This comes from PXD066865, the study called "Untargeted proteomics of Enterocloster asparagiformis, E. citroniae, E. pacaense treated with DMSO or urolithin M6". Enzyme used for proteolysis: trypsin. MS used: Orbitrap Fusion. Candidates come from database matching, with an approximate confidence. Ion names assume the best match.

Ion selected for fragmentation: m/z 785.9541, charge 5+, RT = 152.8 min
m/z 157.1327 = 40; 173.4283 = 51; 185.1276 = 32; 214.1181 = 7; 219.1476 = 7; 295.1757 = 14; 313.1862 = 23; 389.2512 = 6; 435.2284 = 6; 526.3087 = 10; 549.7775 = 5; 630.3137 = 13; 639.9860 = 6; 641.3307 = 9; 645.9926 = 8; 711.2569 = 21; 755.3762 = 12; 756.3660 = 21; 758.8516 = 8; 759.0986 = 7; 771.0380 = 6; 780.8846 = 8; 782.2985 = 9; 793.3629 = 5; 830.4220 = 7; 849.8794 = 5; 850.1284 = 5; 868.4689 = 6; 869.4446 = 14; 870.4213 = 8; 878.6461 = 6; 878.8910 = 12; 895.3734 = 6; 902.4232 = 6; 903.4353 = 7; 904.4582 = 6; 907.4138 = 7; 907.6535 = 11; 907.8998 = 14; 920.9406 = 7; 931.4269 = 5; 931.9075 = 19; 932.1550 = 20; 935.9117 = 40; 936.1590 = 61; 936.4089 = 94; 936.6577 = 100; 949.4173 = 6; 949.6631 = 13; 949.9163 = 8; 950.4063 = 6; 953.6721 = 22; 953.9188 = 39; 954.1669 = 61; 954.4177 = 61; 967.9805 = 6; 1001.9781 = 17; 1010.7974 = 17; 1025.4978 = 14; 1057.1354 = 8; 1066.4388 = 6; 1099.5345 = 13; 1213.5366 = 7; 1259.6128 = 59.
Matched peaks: a2 = 157.1327; b2 = 185.1276; y3 = 389.2512; y7^2 = 435.2284; y4 = 526.3087; y5 = 641.3307; y6 = 756.3660; y19^3 = 771.0380; y13^2 = 780.8846; y14^2 = 830.4220; y7 = 869.4446; b8 = 895.3734; y16^2 = 967.9805; y17^2 = 1025.4978; y9 = 1099.5345; b31^3 = 1213.5366
Putative peptide: LADDDDLHPYDTEDNFDQFVKDFATEIN[+0.9840]DHTIR
Assignment confidence: highly likely
Other contenders: nothing close
Molecular formula: C171H245N43O64
Calculated mass: 3924.7239 Da
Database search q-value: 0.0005
Source protein: Cell wall-binding repeat protein (CLOSTASPAR_06705, C0DBP8)
Protein's organism: [Clostridium] asparagiforme
Neutral mass: 3924.734 Da
Order not fixed by the main ion series: L1-A2, D3-H8, P9-D14, N15-F16, Q18-F19, K21-A24, T25-E26, I32-R33